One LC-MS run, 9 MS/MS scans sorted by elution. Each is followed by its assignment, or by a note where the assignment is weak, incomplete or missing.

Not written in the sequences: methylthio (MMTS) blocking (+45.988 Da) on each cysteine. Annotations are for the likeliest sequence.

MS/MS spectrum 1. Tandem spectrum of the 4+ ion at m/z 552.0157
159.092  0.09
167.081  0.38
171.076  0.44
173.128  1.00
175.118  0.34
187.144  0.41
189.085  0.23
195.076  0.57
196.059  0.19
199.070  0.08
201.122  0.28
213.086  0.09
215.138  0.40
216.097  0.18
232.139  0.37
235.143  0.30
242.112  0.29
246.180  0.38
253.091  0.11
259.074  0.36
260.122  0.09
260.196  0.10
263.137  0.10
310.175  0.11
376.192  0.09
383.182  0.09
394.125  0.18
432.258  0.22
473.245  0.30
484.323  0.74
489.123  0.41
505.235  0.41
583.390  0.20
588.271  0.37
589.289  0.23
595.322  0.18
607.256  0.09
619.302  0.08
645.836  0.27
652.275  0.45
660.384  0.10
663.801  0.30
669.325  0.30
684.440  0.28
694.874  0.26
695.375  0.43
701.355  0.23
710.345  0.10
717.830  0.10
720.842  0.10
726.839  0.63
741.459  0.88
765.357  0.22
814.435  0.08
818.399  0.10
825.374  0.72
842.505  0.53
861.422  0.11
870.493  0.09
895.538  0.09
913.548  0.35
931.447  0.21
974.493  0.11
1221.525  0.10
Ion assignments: 652.275 y_5 | 505.235 y_4 | 588.271 y_5-CH4SO | 175.118 y_1 | 663.801 b_11^2 | 701.355 y_6-CH4SO | 765.357 y_6 | 861.422 y_7-NH3 | 974.493 y_8-NH3 | 253.091 b_2 | 376.192 y_3 | 383.182 y_6^2 | 607.256 b_10^2 | 814.435 y_7-CH4SO
ID: HDMKEAEKDEILLM[Oxidation]ENSR at M+1 (probable)
PTMs: oxidation on M14
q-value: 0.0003
Taxon: Saccharomyces cerevisiae

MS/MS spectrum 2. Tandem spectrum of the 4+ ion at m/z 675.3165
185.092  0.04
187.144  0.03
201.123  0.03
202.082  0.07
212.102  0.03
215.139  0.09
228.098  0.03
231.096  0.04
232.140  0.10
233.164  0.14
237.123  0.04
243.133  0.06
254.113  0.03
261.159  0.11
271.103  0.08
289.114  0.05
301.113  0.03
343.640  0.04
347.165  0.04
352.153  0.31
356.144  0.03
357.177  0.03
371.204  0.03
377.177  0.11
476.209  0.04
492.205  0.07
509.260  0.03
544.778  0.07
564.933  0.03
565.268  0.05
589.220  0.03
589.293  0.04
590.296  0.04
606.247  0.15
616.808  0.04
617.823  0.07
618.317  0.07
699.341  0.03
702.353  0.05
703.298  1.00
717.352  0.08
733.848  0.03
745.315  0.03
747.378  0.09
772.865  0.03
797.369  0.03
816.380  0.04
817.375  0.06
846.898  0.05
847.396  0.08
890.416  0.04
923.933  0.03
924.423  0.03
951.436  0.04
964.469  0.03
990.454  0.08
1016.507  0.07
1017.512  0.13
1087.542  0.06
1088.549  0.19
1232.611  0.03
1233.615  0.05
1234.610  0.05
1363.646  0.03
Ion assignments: 703.298 y_6 | 352.153 y_6^2 | 606.247 y_5 | 377.177 y_3 | 492.205 y_4 | 1234.610 b_10 | 343.640 y_6-NH3^2 | 816.380 y_7 | 301.113 b_3 | 589.220 y_5-NH3 | 1363.646 b_11 | 797.369 b_13^2 | 745.315 b_6
ID: GNESDK[GG]FTKIETESTTIPNDSDR (outside chance) or GNESDKFTK[GG]IETESTTIPNDSDR (outside chance)
The doubt is over which residue is modified.

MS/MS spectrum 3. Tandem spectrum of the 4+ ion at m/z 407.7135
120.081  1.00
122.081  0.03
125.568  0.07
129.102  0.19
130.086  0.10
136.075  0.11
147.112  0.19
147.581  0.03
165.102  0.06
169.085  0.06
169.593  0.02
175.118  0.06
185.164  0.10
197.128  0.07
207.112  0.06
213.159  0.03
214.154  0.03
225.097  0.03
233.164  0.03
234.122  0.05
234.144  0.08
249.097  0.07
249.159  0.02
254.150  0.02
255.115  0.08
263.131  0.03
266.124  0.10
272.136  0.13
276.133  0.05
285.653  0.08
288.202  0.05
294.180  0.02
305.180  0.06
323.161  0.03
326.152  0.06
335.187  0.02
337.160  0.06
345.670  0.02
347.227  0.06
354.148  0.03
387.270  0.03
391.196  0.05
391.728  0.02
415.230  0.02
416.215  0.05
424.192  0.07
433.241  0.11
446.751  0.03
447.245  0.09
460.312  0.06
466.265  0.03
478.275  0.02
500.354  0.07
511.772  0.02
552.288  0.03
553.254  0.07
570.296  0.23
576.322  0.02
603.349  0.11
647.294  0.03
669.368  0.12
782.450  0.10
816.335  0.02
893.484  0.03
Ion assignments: 120.081 imm(F) | 570.296 y_5 | 129.102 y_1-H2O | 147.112 y_1 | 669.368 y_6 | 433.241 y_4 | 266.124 internal-QH | 185.164 internal-LV-CO | 130.086 y_1-NH3 | 782.450 y_7 | 447.245 y_8-NH3^2 | 285.653 y_5^2 | 424.192 b_4 | 553.254 b_5-H2O | 169.085 b_3^2 | 305.180 y_3 | 337.160 b_3 | 276.133 internal-FQ | 416.215 y_4-NH3 | 446.751 y_8-H2O^2 | 893.484 y_8-NH3 | 552.288 y_5-H2O | 225.097 internal-HS | 213.159 internal-LV | 335.187 y_6^2 | 478.275 internal-QLVH | 391.728 y_7^2 | 415.230 y_4-H2O
ID: AQHSFFQLVHQGTK (secure)
PTMs: none
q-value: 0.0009
Taxon: Saccharomyces cerevisiae
Specificity: one end was not made by the enzyme

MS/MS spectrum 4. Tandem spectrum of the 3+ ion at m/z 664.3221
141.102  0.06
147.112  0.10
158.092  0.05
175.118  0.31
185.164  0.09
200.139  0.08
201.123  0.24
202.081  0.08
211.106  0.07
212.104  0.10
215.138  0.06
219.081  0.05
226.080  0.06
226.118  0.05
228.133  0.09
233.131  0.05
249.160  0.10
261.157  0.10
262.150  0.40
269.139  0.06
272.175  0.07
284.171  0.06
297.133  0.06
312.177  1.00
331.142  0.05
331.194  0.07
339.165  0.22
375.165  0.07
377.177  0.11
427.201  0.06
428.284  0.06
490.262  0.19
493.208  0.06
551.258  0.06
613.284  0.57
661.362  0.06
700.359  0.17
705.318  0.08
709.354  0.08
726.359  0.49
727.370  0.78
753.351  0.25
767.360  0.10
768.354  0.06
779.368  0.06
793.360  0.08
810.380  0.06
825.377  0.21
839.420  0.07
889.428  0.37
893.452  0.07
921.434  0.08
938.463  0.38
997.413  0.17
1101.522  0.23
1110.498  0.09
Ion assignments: 312.177 y_2 | 727.370 b_7 | 613.284 y_4 | 726.359 y_5 | 262.150 b_5-H2O^2 | 938.463 b_9 | 889.428 y_6 | 175.118 y_1 | 1101.522 b_10 | 212.104 internal-PN | 228.133 internal-LN | 709.354 b_7-H2O | 200.139 internal-LN-CO | 921.434 b_9-NH3 | 375.165 internal-PNY | 427.201 y_3 | 158.092 y_1-NH3
ID: KLNQGADPNYYIWDHR at M+1 (secure)
PTMs: none
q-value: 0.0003
Taxon: Saccharomyces cerevisiae

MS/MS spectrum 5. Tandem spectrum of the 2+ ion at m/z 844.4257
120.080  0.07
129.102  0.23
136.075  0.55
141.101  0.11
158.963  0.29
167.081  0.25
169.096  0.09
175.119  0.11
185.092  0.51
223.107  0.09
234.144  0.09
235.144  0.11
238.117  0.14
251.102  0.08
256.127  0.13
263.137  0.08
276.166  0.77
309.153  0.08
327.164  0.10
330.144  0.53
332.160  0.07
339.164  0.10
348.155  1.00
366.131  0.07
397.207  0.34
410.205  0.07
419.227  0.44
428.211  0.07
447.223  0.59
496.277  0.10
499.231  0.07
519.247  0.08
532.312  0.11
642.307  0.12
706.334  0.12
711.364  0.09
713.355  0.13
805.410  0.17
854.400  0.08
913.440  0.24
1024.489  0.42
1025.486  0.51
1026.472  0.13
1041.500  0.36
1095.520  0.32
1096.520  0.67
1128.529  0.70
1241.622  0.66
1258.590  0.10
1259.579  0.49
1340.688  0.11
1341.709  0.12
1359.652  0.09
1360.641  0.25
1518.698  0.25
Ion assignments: 348.155 b_3 | 1128.529 y_11 | 1241.622 y_12 | 447.223 b_4 | 136.075 imm(Y) | 330.144 b_3-H2O | 185.092 b_2 | 419.227 a_4 | 1041.500 y_10 | 397.207 y_3 | 167.081 b_2-H2O | 913.440 y_8 | 129.102 y_1-H2O | 1340.688 y_13 | 235.144 internal-YV-CO | 496.277 y_4 | 234.144 y_2 | 223.107 internal-SY-CO | 711.364 y_6 | 263.137 internal-YV | 251.102 internal-SY
ID: PSYVLSGAAMNTVYSK (secure)
PTMs: none
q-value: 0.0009
Taxon: Saccharomyces cerevisiae

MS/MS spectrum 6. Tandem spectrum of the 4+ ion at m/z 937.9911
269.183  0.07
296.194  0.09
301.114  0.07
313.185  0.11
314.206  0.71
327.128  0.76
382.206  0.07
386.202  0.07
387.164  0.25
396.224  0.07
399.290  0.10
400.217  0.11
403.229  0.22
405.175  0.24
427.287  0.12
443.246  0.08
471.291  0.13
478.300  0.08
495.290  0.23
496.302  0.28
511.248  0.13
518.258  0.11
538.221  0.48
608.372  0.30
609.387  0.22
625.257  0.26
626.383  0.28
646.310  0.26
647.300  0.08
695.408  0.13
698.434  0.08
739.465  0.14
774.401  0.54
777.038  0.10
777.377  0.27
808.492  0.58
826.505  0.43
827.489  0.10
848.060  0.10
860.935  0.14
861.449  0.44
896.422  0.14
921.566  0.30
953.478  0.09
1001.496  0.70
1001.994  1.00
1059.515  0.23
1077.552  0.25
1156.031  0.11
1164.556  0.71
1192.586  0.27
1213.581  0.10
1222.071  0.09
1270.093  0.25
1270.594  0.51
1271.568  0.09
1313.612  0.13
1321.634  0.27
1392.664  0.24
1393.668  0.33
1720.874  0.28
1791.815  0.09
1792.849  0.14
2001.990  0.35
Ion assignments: 1001.994 y_18^2 isotope | 327.128 internal-PND | 1164.556 y_21^2 | 314.206 b_3 | 1001.496 y_18^2 | 808.492 b_8-H2O | 774.401 y_7 | 1270.594 y_23^2 isotope | 538.221 internal-PNPND | 826.505 b_8 | 2001.990 y_18 | 1393.668 y_12 isotope | 921.566 b_9-H2O | 496.302 b_5-H2O | 1321.634 y_11 | 1192.586 y_10 | 646.310 y_6 | 1077.552 y_9 | 1270.093 y_23^2 | 1392.664 y_12 | 609.387 b_6-H2O | 403.229 y_4 | 896.422 y_16^2 | 511.248 internal-PLAND | 1313.612 y_24^2 | 427.287 b_4 | 313.185 internal-IQA | 1156.031 y_21-NH3^2 | 400.217 internal-SIQA | 399.290 a_4 | 296.194 b_3-H2O | 1791.815 y_16 | 396.224 internal-PLAN | 386.202 y_4-NH3 | 301.114 internal-AND
ID: TVLLSIQALLASPNPNDPLANDVAEDW[Trp->Kynurenin]IKNEQGAK (uncertain)

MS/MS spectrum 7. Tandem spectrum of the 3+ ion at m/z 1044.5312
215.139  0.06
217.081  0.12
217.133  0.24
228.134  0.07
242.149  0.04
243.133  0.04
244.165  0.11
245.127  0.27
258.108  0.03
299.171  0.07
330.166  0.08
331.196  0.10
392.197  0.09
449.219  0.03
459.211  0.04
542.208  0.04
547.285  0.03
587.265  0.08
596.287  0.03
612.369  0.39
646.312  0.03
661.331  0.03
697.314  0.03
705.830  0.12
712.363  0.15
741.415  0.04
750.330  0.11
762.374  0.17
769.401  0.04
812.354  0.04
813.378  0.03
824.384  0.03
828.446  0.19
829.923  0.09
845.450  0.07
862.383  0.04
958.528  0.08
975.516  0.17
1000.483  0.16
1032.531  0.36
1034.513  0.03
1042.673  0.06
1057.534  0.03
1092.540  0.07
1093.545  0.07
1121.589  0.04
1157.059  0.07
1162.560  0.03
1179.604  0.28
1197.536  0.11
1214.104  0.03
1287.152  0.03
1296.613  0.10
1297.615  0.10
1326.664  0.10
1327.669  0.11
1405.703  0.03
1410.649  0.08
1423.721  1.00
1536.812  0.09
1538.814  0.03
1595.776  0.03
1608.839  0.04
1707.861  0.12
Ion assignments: 1423.721 y_13 | 612.369 y_6 | 1032.531 y_10 | 1179.604 y_11 | 245.127 internal-PF | 217.133 internal-PF-CO | 828.446 y_8 | 762.374 b_13^2 | 975.516 y_9 | 712.363 y_13^2 | 705.830 b_12^2 | 1707.861 b_15 | 217.081 b_2 | 750.330 b_6 | 244.165 y_2 | 1327.669 y_24-H2O^2 | 1197.536 b_10 | 331.196 y_3 | 1326.664 y_12 | 1297.615 b_11 isotope | 1296.613 b_11 | 1536.812 y_14 | 392.197 internal-PFF | 1410.649 b_12 | 587.265 b_5 | 330.166 b_3 | 958.528 y_18-H2O^2 | 299.171 internal-NLA | 228.134 internal-NL | 215.139 internal-IE-CO | 459.211 b_4 | 243.133 internal-IE | 741.415 y_7 | 449.219 internal-PFFG | 697.314 b_12-NH3^2 | 258.108 internal-EQ | 1405.703 y_13-H2O | 1162.560 y_11-NH3 | 596.287 internal-PFFGF
ID: TDIEQYKN[Deamidated]GFVNLALPFFGFSEPIASPK at M+1 (probable)
PTMs: deamidation on N8
Taxon: Saccharomyces cerevisiae

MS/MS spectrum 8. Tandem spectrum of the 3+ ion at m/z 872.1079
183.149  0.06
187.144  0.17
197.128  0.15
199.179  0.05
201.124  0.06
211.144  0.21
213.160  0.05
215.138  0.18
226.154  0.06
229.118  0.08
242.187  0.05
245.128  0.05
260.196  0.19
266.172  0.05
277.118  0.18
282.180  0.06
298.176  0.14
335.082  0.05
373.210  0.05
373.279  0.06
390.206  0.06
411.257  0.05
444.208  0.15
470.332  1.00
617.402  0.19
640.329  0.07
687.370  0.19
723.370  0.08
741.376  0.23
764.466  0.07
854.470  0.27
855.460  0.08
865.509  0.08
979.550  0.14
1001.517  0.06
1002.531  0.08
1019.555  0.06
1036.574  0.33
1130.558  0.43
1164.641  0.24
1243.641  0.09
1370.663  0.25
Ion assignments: 470.332 y_4 | 1130.558 b_10 | 1036.574 y_9 | 854.470 b_8 | 1370.663 y_13 | 1164.641 y_11 | 741.376 b_7 | 211.144 internal-PI | 617.402 y_5 | 687.370 internal-PVTIFE | 260.196 y_2 | 277.118 internal-FE | 215.138 internal-TI | 187.144 y_3^2 | 444.208 b_4 | 197.128 internal-PV | 298.176 internal-PVT | 979.550 y_8 | 1243.641 b_11 | 723.370 b_7-H2O | 865.509 y_7 | 764.466 y_6 | 640.329 b_6 | 201.124 internal-VT | 1001.517 b_9 | 1019.555 y_9-NH3 | 183.149 internal-PI-CO | 373.279 y_3 | 242.187 y_2-H2O | 245.128 internal-FP | 411.257 internal-PVTI | 335.082 internal-GCGA
ID: KDAEPVTIFEIGCGAGNTFFPILK at M+1 (secure)
PTMs: only the fixed ones
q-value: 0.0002
Taxon: Saccharomyces cerevisiae

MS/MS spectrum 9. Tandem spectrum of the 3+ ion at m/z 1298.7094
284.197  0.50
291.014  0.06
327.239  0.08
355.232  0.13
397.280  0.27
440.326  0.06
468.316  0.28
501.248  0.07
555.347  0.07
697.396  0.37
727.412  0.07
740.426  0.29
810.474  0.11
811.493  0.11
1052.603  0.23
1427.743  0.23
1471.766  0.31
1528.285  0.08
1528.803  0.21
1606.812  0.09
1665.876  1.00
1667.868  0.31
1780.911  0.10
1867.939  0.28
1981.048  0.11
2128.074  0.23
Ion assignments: 1665.876 y_15 | 284.197 b_3 | 697.396 y_6 | 740.426 b_8 | 468.316 b_5 | 1867.939 y_17 | 397.280 b_4 | 1427.743 y_26^2 | 1052.603 y_9 | 2128.074 y_19 | 810.474 y_7 | 1780.911 y_16 | 555.347 b_6
ID: AVIIASQGVLSPAFNALLFLSDPESGKDIELPTQPVR at M+1 (probable)
PTMs: none
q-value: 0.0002
Taxon: Saccharomyces cerevisiae

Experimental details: Sample organism: Saccharomyces cerevisiae. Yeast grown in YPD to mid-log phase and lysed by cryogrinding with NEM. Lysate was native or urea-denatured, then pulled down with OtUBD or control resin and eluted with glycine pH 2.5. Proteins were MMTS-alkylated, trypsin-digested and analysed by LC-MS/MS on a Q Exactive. Sample conditions: material: whole cell lysate, affinity pulldown eluate; medium: YPD; time: mid-exponential phase. Digestion of the proteins employed trypsin. Instrument = Q Exactive.